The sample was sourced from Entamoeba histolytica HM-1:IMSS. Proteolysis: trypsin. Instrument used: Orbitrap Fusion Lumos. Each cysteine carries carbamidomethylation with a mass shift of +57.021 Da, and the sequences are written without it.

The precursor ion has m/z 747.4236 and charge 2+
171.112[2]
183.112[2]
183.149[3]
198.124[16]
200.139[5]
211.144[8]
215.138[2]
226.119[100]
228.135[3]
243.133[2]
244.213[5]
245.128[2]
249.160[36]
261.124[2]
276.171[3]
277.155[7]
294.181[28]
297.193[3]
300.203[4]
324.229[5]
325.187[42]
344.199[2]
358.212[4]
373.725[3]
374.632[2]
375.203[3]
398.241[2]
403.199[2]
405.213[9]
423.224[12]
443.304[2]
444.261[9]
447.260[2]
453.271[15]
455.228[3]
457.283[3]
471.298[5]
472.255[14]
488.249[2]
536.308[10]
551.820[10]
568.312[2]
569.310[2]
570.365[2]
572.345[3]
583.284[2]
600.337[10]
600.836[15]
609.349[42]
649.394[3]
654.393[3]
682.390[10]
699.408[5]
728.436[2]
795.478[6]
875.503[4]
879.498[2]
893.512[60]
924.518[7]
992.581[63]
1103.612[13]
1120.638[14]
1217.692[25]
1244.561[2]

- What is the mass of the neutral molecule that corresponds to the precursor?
  1492.833 Da [(m/z − 1.00728) × 2].

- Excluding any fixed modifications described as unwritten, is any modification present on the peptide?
  No, there is none to report.

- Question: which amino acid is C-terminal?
  The residue is lysine (K).

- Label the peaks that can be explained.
  294.181 [y2]; 423.224 [y3]; 536.308 [y4]; 649.394 [y5]; 373.725 [y6++]; 893.512 [y7]; 447.260 [y7++]; 992.581 [y8]; 1120.638 [y9]; 1217.692 [y10]; 609.349 [y10++]; 277.155 [b2]; 276.171 [y2-H2O]; 405.213 [y3-H2O]; 728.436 [y6-H2O]; 875.503 [y7-H2O]; 1103.612 [y9-NH3]; 551.820 [y9-H2O++]; 600.836 [y10-NH3++]; 249.160 [a2]; 183.149 [int(PL-CO)]; 198.124 [int(PQ-CO)]; 200.139 [int(QV-CO)]; 211.144 [int(PL)]; 215.138 [int(IE-CO)]; 226.119 [int(PQ)]; 228.135 [int(QV)]; 243.133 [int(IE)]; 245.128 [int(FP)]; 261.124 [int(YP)]; 324.229 [int(PLI)]; 325.187 [int(PQV)]; 344.199 [int(VFP)]; 358.212 [int(FPL)]; 375.203 [int(QVF)]; 453.271 [int(PLIE)]; 457.283 [int(VFPL)]; 471.298 [int(FPLI)]; 472.255 [int(PQVF)]; 488.249 [int(YPQV)]; 569.310 [int(PQVFP)]; 600.337 [int(PLIEF)]; 682.390 [int(PQVFPL)]

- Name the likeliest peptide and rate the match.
  LYPQVFPLIEFK (99%)

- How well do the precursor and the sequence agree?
  The expected m/z is 747.4238, making the error -0.2 ppm.